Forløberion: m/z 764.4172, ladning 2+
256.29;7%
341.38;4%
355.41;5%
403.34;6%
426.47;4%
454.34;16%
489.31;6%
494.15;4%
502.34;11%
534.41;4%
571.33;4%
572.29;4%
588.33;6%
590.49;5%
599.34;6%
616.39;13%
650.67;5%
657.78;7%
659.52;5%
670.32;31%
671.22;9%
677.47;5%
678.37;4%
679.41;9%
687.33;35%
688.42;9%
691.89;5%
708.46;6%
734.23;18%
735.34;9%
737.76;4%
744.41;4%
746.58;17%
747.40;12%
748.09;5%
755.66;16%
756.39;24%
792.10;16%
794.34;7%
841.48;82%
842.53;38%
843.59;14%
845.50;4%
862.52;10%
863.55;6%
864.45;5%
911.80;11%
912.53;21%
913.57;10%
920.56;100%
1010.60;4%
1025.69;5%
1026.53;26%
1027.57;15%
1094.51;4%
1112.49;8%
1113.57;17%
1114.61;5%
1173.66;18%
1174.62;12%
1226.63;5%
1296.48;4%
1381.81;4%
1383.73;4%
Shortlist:
1. GVVVFNAPGANANAVK (confident)
Elemental formula: C68H110N20O20; Calculated monoisotopic mass: 1526.8205 Da; Intensity explained: 42%; Bond coverage: 5 of 15; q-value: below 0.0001
Matched peaks: 744.41 y8, 841.48 y9, 1173.66 y12, 256.29 b3, 355.41 b4, 1381.81 b15, 588.33 a6, 659.52 a7, 502.34 y5 or b5, 616.39 y6 or b6, 670.32 b7-NH3 or y7-NH3, 687.33 y7 or b7, 912.53 y10 or b10, 1026.53 y11 or b11, 755.66 p-H2O^2, 842.53 y9 isotope, 1174.62 y12 isotope

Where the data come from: The study covers Bathymodiolus thermophilus and Bathymodiolus azoricus. Sample details: material: gill tissue. The peptides come from proteins digested with trypsin. Fragment tolerance: 0.5 m/z.